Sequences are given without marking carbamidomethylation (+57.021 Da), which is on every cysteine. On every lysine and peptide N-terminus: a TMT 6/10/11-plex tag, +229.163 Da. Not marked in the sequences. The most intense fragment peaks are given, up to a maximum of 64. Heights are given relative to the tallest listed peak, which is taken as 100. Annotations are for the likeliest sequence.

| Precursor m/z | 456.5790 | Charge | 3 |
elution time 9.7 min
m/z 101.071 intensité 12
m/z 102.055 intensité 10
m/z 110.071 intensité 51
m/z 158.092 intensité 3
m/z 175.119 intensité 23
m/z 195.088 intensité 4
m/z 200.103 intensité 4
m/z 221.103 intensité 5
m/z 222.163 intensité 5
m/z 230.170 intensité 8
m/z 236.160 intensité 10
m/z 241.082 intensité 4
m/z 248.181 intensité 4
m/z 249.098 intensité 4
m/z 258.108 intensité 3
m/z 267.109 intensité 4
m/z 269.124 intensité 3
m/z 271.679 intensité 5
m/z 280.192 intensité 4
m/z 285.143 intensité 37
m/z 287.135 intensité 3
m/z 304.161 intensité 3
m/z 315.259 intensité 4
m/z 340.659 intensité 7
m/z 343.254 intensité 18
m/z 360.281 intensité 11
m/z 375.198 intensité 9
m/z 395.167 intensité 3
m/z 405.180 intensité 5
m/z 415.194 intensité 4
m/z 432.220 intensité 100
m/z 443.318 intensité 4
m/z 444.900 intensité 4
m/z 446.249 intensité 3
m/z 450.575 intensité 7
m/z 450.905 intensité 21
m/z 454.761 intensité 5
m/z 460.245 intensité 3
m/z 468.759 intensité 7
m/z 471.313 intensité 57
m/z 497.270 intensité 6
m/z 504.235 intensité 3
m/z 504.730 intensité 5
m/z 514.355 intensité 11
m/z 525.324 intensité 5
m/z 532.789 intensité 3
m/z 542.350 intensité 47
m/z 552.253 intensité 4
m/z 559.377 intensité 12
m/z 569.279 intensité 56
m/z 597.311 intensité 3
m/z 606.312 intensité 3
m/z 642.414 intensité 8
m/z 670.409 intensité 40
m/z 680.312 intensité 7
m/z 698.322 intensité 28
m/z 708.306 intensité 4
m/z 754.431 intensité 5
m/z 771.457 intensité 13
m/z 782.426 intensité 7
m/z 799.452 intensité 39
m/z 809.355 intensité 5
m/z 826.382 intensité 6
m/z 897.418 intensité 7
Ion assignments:
175.12  y1
304.16  y2
375.20  y3
432.22  y4
569.28  y5
285.14  y5^2+
698.32  y6
826.38  y7
897.42  y8
343.25  b1
471.31  b2
542.35  b3
670.41  b4
799.45  b5
468.76  b6^2+
497.27  b7^2+
532.79  b8^2+
597.31  b9^2+
158.09  y1-17
287.14  y2-17
415.19  y4-17
552.25  y5-17
680.31  y6-18
340.66  y6-18^2+
809.36  y7-17
405.18  y7-17^2+
504.24  y9-18^2+
504.73  y9-17^2+
525.32  b3-17
782.43  b5-17
460.25  b6-17^2+
315.26  a1
443.32  a2
514.36  a3
642.41  a4
771.46  a5
450.58  p-18^3+
450.91  p-17^3+
195.09  int. HG
200.10  int. QA
249.10  int. EH-18
258.11  int. QE
267.11  int. EH
395.17  int. QEH
101.07  immonium Q
102.06  immonium E
110.07  immonium H
230.17  tag ion
Proposed peptide: LQAQEHGAER 99%
PTMs: only the fixed ones
Monoisotopic mass: 1366.7156 Da
Error: -0.3 ppm
Backbone bonds with an ion: 9 of 9
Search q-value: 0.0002
Protein: Rab GTPase-binding effector protein 2 (RABEP2, Q9H5N1)
Position in protein: 432-441
Precursor neutral mass: 1366.715 Da

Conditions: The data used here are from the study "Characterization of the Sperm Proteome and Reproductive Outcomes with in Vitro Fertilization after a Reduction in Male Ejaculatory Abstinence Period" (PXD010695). This sample is of Homo sapiens origin. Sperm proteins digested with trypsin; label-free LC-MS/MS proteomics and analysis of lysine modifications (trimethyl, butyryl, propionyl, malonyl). The sample: material: sperm from semen; clinical group: normal. The proteins had been digested by trypsin. Peptides were fragmented with HCD and the spectra were recorded on Orbitrap Fusion.